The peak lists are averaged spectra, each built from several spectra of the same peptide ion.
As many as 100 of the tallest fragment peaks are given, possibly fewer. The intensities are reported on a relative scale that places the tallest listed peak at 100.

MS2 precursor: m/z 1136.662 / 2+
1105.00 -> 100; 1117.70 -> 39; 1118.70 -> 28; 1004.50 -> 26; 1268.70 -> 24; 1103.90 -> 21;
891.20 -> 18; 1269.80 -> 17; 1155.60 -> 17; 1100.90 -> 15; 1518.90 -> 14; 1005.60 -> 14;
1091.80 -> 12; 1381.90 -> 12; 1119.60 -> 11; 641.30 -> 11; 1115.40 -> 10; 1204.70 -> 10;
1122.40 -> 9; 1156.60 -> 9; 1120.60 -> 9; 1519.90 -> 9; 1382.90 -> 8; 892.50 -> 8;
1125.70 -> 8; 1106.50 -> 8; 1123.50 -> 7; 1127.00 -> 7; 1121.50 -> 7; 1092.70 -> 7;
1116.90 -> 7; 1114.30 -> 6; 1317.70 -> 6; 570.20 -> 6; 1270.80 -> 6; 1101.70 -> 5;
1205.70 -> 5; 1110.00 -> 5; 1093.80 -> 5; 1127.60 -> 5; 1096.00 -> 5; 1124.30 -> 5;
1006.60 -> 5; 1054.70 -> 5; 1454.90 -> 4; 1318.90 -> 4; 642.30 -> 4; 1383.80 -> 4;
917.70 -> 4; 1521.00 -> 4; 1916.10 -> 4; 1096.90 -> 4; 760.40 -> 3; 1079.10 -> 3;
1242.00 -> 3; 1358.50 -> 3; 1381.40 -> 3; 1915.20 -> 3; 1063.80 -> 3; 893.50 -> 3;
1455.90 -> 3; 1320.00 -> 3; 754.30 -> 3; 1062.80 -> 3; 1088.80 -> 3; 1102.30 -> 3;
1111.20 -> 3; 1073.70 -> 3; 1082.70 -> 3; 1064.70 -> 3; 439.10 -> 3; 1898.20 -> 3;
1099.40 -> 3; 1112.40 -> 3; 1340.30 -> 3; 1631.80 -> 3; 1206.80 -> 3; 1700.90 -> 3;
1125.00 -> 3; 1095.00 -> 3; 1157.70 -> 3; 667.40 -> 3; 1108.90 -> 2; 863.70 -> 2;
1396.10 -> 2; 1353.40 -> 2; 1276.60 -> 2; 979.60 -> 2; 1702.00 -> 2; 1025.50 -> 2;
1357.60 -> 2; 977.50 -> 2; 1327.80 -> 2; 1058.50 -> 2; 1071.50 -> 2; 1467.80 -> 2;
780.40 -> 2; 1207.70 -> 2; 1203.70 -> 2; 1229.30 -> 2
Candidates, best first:
1) E[-18.0106]LTLMALHIIPLM[+15.9949]LLTINPK, secure, 99%
Modified residues: cyclisation to pyroglutamate on E1 and oxidation on M13 | Chemical formula: C106H182N24O26S2 | Matched intensity: 37% | Cleavages seen: 10 of 19 | From protein: NADH-ubiquinone oxidoreductase chain 4 (Mt-nd4, P05508) | Residues: 433-452 | Organism: Rattus norvegicus | Residues whose order the peaks leave open: E1-M5, M13-L15, T16-I17, N18-K20
Assigned peaks: 1058.50 = y9; 1155.60 = y10; 1268.70 = y11; 1381.90 = y12; 1518.90 = y13; 570.20 = b5; 641.30 = b6; 754.30 = b7; 1004.50 = b9; 1117.70 = b10; 1327.80 = b12; 1700.90 = b15; 1915.20 = b17; 667.40 = y6-H2O; 780.40 = y7-H2O; 892.50 = b16-H2O++; 1127.60 = prec-H2O++; 642.30 = b6 iso1; 1005.60 = b9 iso1; 1118.70 = b10 iso1; 1156.60 = y10 iso1; 1269.80 = y11 iso1; 1382.90 = y12 iso1; 1519.90 = y13 iso1; 1702.00 = b15 iso1; 1916.10 = b17 iso1

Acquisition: Derived from Rattus norvegicus. MS2 fragmentation method: CID. The fragment scans are low resolution (about ±0.5 m/z).